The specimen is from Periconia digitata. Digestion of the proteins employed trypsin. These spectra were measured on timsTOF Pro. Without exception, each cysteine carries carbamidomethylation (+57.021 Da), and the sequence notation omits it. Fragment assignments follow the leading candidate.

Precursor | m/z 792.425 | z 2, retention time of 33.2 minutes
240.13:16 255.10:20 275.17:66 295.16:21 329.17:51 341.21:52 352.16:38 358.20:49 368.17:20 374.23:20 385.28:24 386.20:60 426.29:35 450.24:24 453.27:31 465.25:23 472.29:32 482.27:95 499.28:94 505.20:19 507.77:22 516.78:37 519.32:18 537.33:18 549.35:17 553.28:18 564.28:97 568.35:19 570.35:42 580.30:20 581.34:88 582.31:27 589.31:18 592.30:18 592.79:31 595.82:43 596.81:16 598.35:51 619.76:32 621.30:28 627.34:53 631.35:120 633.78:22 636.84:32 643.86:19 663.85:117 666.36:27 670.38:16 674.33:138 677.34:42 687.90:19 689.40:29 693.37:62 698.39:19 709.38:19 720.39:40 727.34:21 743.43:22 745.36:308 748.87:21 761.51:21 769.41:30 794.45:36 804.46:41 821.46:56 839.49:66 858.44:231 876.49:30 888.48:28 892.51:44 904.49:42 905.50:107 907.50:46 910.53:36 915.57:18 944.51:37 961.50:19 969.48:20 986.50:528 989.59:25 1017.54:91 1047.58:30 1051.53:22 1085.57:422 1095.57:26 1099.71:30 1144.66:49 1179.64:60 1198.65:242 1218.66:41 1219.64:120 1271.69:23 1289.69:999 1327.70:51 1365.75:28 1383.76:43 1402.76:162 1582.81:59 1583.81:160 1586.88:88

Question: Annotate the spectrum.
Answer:
  295.16 y2 +LY
  674.33 y7
  745.36 y8 +A
  858.44 y9 +I
  986.50 y10 +Q
  1085.57 y11 +V
  1198.65 y12 +I
  663.85 y13^2+ +Q
  720.39 y14^2+ +L
  386.20 b4
  499.28 b5 +I
  598.35 b6 +V
  839.49 b8 +QI
  910.53 b9 +A
  1047.58 b10 +H
  1218.66 b13 +GGG
  1289.69 b14 +A
  1402.76 b15 +L
  969.48 y10-NH3
  240.13 b3-H2O
  581.34 b6-NH3
  709.38 b7-NH3
  892.51 b9-H2O
  1271.69 b14-H2O
  636.84 b14-NH3^2+
  693.37 b15-NH3^2+
  570.35 a6
  341.21 internal QIV

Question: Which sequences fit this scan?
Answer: GSLQIVQIAHGGGALY (high)

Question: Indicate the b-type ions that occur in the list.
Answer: b4, b5, b6, b8, b9, b10, b13, b14 and b15.

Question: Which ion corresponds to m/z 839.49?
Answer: For m/z 839.49, the assignment is b8: the first 8 residues (GSLQIVQI), charge 1+.

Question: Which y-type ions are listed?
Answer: y2, y7, y8, y9, y10, y11, y12, y13 and y14.

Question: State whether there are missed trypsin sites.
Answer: None present.